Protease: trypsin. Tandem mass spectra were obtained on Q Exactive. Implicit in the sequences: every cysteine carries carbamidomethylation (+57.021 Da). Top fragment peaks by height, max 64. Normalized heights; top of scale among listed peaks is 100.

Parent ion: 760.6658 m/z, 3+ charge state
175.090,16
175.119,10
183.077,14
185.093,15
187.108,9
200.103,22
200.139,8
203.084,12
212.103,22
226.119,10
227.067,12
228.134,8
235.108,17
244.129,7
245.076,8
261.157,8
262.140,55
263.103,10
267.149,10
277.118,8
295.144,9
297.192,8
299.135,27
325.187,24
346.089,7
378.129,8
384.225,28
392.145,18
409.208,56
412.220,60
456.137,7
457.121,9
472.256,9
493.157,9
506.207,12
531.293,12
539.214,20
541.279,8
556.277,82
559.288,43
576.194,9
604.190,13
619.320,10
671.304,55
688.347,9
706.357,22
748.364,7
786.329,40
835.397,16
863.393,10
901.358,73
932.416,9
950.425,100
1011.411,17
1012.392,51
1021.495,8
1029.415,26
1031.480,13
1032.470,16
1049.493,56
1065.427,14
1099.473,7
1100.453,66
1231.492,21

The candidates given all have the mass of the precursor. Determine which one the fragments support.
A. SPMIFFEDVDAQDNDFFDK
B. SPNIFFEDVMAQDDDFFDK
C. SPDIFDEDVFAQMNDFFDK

B, sequence SPNIFFEDVMAQDDDFFDK. The b and y ion matches total 6 for A, 17 for B and 5 for C.

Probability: 99%
Peaks accounted for: 175.090 internal MA-CO, 185.093 b2, 200.103 internal AQ, 200.139 internal NI-CO, 203.084 internal MA, 212.103 internal PN, 227.067 internal ED-H2O, 228.134 internal NI, 235.108 internal DF-CO, 244.129 y2-H2O, 245.076 internal ED, 262.140 y2, 263.103 internal DF, 267.149 internal FF-CO, 277.118 internal FE, 295.144 internal FF, 299.135 b3, 325.187 internal PNI, 346.089 internal DDD, 378.129 internal DDF, 384.225 a4, 392.145 internal FED, 409.208 y3, 412.220 b4, 472.256 internal PNIF, 493.157 internal DDDF, 506.207 y8-H2O++, 531.293 a5, 539.214 internal FFED, 541.279 b5-H2O, 556.277 y4, 559.288 b5, 619.320 internal PNIFF, 671.304 y5, 688.347 b6-H2O, 706.357 b6, 748.364 internal PNIFFE, 786.329 y6, 835.397 b7, 901.358 y7, 932.416 b8-H2O, 950.425 b8, 1011.411 y8-H2O, 1012.392 y8-NH3, 1021.495 a9, 1029.415 y8, 1031.480 b9-H2O, 1032.470 b9-NH3, 1049.493 b9, 1100.453 y9, 1231.492 y10